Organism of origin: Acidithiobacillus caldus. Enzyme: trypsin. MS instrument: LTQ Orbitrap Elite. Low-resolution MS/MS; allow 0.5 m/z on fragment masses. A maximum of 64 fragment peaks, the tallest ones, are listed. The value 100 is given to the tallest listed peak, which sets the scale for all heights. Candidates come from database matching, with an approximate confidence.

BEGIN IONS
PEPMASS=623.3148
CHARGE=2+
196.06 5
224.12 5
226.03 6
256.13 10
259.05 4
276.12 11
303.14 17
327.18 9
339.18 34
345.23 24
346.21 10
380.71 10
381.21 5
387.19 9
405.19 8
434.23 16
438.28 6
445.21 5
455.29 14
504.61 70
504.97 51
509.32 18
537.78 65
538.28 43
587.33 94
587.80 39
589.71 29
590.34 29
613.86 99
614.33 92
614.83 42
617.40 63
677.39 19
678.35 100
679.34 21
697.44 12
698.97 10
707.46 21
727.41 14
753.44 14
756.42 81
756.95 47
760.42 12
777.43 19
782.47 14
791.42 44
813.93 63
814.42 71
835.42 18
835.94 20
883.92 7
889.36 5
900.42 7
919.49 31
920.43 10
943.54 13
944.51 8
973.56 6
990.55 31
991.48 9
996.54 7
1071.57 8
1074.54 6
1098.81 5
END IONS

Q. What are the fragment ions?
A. y3 at 303.14, y4 at 434.23, y6 at 678.35, y7 at 791.42, y8 at 919.49, y9 at 990.55, y11++ at 587.80, b3 at 256.13, b4 at 327.18, b5 at 455.29, b7 at 697.44, b9 at 943.54, b11 at 1071.57, y9-NH3 at 973.56, b5-NH3 at 438.28, parent-H2O++ at 614.33, y8 iso1 at 920.43, b9 iso1 at 944.51, y9 iso1 at 991.48

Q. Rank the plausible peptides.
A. AAIAQLEDMGAR
Probability correct: 99%

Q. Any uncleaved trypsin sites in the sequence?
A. None present.